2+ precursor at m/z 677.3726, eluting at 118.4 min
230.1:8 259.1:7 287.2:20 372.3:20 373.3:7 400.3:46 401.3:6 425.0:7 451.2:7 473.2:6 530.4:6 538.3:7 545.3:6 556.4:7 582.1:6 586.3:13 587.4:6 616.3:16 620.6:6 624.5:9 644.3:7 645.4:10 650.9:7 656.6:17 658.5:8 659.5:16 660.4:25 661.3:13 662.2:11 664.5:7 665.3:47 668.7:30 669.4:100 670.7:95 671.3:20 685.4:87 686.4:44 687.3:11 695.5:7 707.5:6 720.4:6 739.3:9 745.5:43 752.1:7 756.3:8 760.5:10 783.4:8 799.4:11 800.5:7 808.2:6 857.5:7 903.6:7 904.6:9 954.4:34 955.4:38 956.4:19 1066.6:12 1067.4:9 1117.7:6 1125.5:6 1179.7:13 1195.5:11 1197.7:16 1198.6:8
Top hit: [+229.1629]-GLPGDSFYIR, probability 99%
Elemental formula: C60[13C]4H97N14[15N]O17
Error: +1.1 ppm
Bond coverage: 8 of 9
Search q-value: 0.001
Neutral mass: 1352.731 Da
Order not fixed by the main ion series: G4-D5
Marked peaks:
259.1: a1
287.2: b1
372.3: a2
400.3: b2
401.3: b2 iso1
451.2: y3
669.4: b5
685.4: y5
686.4: y5 iso1
756.3: b6
783.4: y6-NH3
857.5: y7
903.6: b7
954.4: y8
1066.6: b8
1067.4: b8 iso1
1179.7: b9

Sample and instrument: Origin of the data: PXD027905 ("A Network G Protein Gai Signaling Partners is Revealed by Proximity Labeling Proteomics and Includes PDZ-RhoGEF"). Sample from Homo sapiens. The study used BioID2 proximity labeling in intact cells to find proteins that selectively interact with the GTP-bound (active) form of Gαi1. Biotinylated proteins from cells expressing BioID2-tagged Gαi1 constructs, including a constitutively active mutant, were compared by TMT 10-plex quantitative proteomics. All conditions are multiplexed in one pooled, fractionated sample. Cleaved with trypsin. Spectra were recorded on Orbitrap Fusion using CID fragmentation. Expect fragment mass errors of up to 0.5 m/z.